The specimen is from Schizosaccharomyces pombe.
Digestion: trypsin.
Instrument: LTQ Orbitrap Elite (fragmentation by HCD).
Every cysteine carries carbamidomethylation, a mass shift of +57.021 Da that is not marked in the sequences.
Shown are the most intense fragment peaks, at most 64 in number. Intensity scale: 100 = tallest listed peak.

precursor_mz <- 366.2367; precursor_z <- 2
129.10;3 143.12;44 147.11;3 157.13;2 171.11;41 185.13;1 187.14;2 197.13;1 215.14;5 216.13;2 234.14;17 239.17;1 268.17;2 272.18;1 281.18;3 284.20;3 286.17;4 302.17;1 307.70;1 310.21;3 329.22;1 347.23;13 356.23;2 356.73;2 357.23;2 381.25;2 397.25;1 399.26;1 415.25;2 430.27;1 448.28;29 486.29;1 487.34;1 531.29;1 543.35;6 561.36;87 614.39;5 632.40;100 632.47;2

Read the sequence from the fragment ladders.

From precursor m/z 366.2367 and charge 2+, the neutral mass comes to 730.459 Da.

Reading the y ions from the C-terminus, with water plus a proton (19.018) as the start:
y1 147.11: +128.09 = K
y2 234.14: +87.03 = S
y3 347.23: +113.09 = L/I
y4 448.28: +101.05 = T
y5 561.36: +113.08 = L/I
y6 632.40: +71.04 = A
Difference between MH+ and the last y ion: 99.07 = V

Reading the b ions from the N-terminus, with a proton (1.007) as the start:
b2 171.11: +170.10 = a gap that could be A + V, or G + L/I
b3 284.20: +113.09 = L/I

The peptide matched here is VALTLSK; its mass is calculated as 730.459 Da. The steps do not tell L from I, so the letters chosen there are not shown by the ladders.

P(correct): 99%
Matched peaks:
  129.10 y1-H2O
  143.12 a2
  147.11 y1
  157.13 internal AL-CO
  171.11 b2
  185.13 internal AL
  187.14 internal LT-CO
  197.13 internal LT-H2O
  215.14 internal LT
  216.13 y2-H2O
  234.14 y2
  268.17 internal ALT-H2O
  272.18 y5-H2O 2+
  281.18 y5 2+
  284.20 b3
  286.17 internal ALT
  302.17 internal TLS
  307.70 y6-H2O 2+
  329.22 y3-H2O
  347.23 y3
  357.23 precursor-H2O 2+
  399.26 internal ALTL
  415.25 internal LTLS
  430.27 y4-H2O
  448.28 y4
  543.35 y5-H2O
  561.36 y5
  614.39 y6-H2O
  632.40 y6